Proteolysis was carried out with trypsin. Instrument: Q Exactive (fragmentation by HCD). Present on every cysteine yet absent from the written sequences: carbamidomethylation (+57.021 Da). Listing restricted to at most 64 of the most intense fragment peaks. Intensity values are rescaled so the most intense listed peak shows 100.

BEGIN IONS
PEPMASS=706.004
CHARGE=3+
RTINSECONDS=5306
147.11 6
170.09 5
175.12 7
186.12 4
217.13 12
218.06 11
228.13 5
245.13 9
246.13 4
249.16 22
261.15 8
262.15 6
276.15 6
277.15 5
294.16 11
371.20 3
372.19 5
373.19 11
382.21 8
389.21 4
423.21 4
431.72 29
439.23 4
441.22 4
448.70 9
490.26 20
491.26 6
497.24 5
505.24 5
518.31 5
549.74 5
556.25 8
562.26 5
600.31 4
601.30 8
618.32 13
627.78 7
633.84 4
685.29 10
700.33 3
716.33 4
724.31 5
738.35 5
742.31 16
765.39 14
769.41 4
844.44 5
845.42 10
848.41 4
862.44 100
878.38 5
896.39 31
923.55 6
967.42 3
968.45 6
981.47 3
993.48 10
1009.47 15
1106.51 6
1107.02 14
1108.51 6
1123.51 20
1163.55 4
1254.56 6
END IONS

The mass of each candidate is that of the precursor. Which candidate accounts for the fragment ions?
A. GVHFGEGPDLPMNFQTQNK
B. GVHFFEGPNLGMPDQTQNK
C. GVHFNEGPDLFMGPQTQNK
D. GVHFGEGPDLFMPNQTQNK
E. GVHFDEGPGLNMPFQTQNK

Result: E, GVHFDEGPGLNMPFQTQNK. The counts of b and y ions that match are 13 for A, 8 for B, 7 for C, 11 for D and 23 for E.

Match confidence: near certain
Explained peaks:
  147.11 y1
  217.13 internal PF-CO
  228.13 internal LN
  245.13 internal PF
  261.15 y2
  276.15 b3-H2O
  294.16 b3
  371.20 y3-H2O
  372.19 y3-NH3
  373.19 internal PFQ
  382.21 internal PGLN
  389.21 y3
  423.21 b4-H2O
  431.72 y7 2+
  441.22 b4
  448.70 b9 2+
  490.26 y4
  497.24 y8 2+
  505.24 b10 2+
  556.25 b5
  562.26 b11 2+
  600.31 y5-H2O
  601.30 y5-NH3
  618.32 y5
  627.78 b12 2+
  685.29 b6
  716.33 internal PFQTQN
  724.31 b7-H2O
  742.31 b7
  765.39 y6
  844.44 y7-H2O
  845.42 y7-NH3
  862.44 y7
  878.38 b9-H2O
  896.39 b9
  981.47 a10
  993.48 y8
  1009.47 b10
  1123.51 b11
  1254.56 b12